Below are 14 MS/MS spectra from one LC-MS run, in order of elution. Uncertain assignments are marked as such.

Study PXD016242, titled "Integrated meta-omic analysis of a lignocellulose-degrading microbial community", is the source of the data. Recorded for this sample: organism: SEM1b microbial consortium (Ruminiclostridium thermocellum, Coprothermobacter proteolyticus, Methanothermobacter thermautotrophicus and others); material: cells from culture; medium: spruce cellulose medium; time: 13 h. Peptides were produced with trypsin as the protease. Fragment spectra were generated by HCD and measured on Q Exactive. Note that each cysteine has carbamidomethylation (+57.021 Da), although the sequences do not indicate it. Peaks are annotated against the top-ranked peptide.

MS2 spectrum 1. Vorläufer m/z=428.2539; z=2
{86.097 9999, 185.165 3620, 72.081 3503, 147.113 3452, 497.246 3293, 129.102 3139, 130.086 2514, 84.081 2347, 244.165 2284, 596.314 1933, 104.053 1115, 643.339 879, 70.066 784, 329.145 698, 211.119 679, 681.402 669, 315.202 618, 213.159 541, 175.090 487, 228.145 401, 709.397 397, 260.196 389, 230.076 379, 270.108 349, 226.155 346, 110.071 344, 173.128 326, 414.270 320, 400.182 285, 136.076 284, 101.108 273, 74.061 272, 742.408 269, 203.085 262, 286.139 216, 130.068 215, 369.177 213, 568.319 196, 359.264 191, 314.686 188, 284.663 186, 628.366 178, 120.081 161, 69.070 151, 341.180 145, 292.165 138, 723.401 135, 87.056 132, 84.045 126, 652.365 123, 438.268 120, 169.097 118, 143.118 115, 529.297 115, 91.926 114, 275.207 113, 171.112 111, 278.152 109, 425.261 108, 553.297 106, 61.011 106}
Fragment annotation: nothing assigned
Possible sequences: unidentified
Seems to contain ions of: LVNDVAPK, charge 2, m/z 428.25; its peaks: y1 147.113, b2 213.159, y2 244.165, y3 315.202, y4 414.270, y5 529.297, y6 643.339, y7 742.408

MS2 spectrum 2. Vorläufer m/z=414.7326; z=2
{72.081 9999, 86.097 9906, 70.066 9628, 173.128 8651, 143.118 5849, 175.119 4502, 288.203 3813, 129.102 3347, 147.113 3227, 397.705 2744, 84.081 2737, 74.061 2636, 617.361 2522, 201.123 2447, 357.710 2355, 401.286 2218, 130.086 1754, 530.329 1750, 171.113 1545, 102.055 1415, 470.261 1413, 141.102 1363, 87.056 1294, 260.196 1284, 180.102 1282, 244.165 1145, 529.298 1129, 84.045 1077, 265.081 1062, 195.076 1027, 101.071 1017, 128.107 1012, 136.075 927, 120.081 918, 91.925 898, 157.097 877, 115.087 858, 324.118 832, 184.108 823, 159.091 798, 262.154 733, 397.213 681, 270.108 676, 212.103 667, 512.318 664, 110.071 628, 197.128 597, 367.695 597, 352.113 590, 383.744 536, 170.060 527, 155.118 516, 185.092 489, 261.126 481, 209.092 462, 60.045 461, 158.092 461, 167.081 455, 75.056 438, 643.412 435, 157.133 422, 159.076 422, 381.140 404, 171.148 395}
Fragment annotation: nothing assigned
Possible sequences: unknown

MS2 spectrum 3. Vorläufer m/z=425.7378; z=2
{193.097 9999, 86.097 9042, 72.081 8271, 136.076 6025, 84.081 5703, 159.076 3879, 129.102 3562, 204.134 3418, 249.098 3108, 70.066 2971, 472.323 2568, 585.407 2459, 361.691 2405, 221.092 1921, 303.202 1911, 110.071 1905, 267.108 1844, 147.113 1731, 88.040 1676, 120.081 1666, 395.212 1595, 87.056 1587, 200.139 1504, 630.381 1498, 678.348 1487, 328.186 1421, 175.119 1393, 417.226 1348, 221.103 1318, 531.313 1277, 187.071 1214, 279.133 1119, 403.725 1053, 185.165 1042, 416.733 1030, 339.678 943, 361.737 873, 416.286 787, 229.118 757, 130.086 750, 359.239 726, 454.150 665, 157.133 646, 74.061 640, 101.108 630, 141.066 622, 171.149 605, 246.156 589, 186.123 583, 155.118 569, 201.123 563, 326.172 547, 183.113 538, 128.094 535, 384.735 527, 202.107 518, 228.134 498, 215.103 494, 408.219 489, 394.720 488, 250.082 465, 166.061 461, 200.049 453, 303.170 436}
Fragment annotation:
72.081	Imm-V
84.081	Imm-K-NH3
101.108	Imm-K
129.102	y1-H2O
130.086	y1-NH3
136.076	Imm-Y
147.113	y1
186.123	y2-H2O
193.097	a2
204.134	y2
221.092	b2
303.202	y3
328.186	int(VVE)
416.733	p-H2O^2+
417.226	p-NH3^2+
531.313	y5
630.381	y6
Possible sequences:
1) YGVVEVGK, 80%

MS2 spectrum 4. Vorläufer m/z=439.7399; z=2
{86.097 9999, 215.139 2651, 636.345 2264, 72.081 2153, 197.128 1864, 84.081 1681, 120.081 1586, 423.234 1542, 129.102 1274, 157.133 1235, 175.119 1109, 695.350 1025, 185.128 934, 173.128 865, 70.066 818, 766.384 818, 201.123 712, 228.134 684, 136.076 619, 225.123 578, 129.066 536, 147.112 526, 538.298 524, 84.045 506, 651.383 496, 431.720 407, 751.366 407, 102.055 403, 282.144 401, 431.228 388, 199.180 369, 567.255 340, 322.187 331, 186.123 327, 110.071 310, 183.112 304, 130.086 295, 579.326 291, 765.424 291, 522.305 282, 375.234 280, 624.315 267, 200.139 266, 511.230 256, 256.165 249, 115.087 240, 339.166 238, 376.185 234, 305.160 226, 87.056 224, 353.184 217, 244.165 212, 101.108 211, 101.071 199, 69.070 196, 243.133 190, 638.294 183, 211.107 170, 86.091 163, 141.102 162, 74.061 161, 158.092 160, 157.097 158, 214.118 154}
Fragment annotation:
72.081	Imm-V
74.061	Imm-T
84.045	Imm-E-H2O
86.097	Imm-L/I
102.055	a1
120.081	Imm-F
129.102	int(GV-CO)
157.097	int(GV)
158.092	y1-NH3
173.128	int(VT-CO)
175.119	y1
183.112	int(VT-H2O)
201.123	int(VT)
214.118	int(GGV)
215.139	a2
225.123	b2-H2O
228.134	int(IGG)
243.133	b2
282.144	b3-H2O
305.160	y2-NH3
322.187	y2
339.166	b4-H2O
423.234	y3
431.228	p-NH3^2+
522.305	y4
579.326	y5
636.345	y6
Possible sequences:
1) EIGGVTFR, 98%
PTMs: none; Formula: C39H63N11O12; Error: -0.6 ppm

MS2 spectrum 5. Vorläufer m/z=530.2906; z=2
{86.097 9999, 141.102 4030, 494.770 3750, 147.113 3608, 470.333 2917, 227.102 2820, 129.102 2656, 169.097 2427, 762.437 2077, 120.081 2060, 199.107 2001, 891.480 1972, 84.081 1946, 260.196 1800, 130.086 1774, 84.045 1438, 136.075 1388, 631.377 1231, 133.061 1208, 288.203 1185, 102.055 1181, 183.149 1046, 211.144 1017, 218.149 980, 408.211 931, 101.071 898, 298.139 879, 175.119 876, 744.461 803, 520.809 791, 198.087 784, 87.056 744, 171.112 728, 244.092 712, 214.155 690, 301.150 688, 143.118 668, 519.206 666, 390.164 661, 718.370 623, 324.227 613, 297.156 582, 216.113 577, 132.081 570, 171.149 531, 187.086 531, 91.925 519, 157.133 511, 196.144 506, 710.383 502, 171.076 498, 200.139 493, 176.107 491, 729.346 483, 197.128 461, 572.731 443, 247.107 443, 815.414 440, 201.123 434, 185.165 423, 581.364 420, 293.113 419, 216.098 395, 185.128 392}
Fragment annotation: nothing assigned
Possible sequences: unassigned

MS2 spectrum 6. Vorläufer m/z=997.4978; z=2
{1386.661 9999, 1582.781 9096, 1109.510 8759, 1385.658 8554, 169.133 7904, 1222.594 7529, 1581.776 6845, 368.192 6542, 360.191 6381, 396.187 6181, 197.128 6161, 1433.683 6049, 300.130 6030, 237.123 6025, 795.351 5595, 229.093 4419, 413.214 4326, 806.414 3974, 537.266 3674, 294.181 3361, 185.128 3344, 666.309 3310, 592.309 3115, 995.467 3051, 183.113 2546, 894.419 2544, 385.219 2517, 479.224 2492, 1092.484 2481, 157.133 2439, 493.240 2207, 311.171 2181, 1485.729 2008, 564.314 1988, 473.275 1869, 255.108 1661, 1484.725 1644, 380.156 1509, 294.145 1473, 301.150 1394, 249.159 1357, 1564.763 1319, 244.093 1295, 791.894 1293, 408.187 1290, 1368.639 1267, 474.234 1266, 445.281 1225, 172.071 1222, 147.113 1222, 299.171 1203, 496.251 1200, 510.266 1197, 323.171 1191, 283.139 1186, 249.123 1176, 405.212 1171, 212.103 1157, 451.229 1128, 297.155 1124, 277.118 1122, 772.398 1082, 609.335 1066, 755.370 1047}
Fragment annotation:
147.113	y1
157.133	a2
185.128	b2
294.181	y2
299.171	b4
537.266	y4
666.309	y5
795.351	y6
Possible sequences:
1) IAGGVPVYINTNEEENFK, 90%
PTMs: none; Formula: C89H136N22O30; Error: +0.9 ppm

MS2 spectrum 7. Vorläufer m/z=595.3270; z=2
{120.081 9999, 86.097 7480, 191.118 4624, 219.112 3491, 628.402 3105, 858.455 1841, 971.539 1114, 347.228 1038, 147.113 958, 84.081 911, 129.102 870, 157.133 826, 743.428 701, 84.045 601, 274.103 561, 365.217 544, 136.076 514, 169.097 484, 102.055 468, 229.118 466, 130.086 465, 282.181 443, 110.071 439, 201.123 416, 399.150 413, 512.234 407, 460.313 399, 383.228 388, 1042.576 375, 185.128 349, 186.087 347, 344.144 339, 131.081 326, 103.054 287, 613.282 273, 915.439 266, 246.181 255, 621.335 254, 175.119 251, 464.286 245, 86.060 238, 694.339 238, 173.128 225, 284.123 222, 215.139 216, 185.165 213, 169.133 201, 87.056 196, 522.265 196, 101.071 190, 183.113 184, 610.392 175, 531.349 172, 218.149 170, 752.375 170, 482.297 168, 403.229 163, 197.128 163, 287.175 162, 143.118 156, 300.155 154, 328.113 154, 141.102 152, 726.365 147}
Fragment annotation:
86.097	Imm-L/I
87.056	Imm-N
120.081	Imm-F
175.119	y1
191.118	a2
219.112	b2
743.428	y6
858.455	y7
971.539	y8
1042.576	y9
Possible sequences:
1) FAIDNIDIIR, 35%

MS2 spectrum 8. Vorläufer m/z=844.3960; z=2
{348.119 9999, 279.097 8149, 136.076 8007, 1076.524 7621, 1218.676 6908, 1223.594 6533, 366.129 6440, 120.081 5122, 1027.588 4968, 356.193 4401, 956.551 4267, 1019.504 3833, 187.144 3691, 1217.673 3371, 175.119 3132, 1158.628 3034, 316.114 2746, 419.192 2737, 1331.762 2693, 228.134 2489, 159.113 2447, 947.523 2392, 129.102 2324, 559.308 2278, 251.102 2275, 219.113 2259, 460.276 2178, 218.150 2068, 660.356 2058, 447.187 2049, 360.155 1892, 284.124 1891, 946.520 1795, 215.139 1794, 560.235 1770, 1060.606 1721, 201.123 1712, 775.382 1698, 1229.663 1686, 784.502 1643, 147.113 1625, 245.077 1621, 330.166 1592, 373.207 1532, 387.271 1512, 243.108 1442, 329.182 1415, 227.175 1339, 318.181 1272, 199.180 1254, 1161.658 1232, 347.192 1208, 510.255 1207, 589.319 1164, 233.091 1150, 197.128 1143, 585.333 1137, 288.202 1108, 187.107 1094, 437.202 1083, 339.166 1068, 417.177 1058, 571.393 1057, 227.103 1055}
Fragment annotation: nothing assigned
Possible sequences: unassigned

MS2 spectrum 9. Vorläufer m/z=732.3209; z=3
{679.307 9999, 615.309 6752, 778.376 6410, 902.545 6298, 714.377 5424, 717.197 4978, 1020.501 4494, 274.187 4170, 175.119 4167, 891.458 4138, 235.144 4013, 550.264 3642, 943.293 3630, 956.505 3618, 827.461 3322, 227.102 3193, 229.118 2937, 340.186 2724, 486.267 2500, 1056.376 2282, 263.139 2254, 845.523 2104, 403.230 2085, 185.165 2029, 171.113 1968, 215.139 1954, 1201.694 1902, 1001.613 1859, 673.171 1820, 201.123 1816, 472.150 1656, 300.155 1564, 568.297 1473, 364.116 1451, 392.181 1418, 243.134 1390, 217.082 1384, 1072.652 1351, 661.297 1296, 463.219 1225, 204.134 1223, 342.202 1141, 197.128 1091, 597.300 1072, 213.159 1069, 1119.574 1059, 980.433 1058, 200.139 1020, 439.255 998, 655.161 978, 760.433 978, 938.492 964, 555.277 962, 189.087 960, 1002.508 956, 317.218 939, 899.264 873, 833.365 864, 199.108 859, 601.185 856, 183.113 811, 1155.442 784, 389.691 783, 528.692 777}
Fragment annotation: nothing assigned
Possible sequences: unidentified

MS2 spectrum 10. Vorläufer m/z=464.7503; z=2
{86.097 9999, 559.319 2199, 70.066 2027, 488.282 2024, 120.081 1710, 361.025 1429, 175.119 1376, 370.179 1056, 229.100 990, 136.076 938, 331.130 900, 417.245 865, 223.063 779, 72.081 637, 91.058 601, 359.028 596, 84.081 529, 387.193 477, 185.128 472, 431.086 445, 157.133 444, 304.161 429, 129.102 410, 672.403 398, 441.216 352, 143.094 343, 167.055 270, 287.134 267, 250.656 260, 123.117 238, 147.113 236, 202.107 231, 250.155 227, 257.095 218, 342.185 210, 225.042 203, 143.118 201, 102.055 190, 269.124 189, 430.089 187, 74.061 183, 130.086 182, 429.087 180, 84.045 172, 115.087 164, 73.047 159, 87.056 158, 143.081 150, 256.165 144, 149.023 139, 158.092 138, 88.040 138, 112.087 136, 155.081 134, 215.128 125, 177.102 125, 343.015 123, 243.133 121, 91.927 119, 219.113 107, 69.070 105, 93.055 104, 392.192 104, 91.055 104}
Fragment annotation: nothing assigned
Possible sequences: no peptide assigned

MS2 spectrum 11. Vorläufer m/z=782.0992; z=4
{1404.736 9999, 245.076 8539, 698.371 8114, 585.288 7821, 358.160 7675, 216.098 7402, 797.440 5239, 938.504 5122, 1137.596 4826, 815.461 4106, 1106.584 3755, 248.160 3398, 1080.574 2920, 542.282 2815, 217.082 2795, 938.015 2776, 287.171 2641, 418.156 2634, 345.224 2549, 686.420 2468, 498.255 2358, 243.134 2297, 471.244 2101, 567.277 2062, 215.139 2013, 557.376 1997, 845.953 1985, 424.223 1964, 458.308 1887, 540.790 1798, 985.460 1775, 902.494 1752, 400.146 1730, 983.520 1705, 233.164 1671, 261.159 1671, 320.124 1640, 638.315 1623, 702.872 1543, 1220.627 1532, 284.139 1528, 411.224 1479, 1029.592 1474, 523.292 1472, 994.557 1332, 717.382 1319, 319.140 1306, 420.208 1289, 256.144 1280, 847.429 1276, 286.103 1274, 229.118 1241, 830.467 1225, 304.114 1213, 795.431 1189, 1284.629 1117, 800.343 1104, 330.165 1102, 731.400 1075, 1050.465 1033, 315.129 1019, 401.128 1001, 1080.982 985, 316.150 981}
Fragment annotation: nothing assigned
Possible sequences: none found

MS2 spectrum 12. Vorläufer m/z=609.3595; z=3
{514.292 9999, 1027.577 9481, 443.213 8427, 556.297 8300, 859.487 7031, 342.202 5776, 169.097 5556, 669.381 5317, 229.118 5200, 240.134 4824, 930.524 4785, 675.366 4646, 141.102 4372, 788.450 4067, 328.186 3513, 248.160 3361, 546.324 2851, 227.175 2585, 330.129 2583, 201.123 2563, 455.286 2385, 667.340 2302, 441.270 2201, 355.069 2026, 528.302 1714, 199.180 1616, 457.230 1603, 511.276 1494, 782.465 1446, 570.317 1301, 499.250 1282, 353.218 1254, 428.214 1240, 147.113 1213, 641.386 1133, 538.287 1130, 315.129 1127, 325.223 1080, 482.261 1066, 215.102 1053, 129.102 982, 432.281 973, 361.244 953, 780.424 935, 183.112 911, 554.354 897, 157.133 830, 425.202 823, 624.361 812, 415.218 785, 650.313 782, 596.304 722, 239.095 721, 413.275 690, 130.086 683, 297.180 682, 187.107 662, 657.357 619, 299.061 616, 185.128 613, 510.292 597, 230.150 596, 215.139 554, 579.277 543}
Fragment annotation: nothing assigned
Possible sequences: none found

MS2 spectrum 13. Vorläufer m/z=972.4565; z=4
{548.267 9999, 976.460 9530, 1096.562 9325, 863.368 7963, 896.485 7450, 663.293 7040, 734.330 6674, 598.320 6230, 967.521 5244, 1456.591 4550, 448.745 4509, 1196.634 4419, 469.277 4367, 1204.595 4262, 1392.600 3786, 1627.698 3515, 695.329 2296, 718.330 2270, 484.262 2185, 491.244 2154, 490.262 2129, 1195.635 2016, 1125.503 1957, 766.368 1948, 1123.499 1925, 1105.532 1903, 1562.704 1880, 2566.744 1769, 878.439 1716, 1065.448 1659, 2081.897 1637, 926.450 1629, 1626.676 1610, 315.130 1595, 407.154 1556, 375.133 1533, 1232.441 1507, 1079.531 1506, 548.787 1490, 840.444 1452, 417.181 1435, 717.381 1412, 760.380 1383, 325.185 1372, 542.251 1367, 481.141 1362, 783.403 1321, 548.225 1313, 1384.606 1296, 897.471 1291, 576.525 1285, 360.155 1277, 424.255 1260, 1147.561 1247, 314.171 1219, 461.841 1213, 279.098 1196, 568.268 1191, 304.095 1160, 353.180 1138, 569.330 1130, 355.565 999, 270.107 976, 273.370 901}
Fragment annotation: nothing assigned
Possible sequences: not identified

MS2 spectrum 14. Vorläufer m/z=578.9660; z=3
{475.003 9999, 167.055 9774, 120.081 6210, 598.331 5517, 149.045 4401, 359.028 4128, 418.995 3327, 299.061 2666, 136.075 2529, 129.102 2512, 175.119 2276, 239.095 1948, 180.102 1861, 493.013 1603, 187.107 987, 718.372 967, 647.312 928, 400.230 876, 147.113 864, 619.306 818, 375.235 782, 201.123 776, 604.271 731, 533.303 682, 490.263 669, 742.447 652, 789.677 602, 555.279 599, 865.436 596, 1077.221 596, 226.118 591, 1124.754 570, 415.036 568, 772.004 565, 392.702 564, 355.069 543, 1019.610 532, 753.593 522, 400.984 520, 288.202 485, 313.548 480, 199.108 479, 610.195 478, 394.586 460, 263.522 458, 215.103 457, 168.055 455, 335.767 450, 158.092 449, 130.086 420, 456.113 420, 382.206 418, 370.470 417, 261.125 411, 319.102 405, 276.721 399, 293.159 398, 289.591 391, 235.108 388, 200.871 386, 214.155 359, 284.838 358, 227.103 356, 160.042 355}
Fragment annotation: nothing assigned
Possible sequences: none found